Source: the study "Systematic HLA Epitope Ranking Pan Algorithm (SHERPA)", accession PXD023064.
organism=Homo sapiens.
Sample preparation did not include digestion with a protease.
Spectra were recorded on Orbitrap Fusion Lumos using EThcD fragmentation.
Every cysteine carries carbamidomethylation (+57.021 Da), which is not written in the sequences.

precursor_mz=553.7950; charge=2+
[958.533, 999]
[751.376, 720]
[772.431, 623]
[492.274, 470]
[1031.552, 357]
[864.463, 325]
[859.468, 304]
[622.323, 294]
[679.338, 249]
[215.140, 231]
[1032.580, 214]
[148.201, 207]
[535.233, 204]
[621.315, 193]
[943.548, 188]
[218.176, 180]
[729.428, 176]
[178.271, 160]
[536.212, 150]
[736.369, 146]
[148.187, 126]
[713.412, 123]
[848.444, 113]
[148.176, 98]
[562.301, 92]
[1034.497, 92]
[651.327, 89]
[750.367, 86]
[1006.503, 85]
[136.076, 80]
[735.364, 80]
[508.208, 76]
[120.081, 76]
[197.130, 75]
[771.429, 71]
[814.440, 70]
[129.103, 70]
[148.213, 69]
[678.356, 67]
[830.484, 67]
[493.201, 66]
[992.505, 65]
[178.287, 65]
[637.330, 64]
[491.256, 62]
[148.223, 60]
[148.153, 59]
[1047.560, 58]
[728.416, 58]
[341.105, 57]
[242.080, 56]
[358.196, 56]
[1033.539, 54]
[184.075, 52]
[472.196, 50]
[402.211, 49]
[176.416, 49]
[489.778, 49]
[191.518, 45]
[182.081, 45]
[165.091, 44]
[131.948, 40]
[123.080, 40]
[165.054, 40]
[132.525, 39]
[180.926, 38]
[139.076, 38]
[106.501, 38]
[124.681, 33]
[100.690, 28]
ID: EIIGGERSVF
Confidence in the match: near certain, 99%
Mods: none
Calculated mass: 1105.5768 Da
Error: -1.2 ppm
Cleavages seen: 7 of 9
Observed mass: 1105.575 Da
Labelled peaks:
Imm-F	120.081
a2	215.140
y4-17	491.256
z4	492.274
z5	621.315
z5+1	622.323
y5	637.330
z7	735.364
z7+1	736.369
y7	751.376
c7-1	771.429
c7	772.431
z8	848.444
c8	859.468
y8	864.463
c9	958.533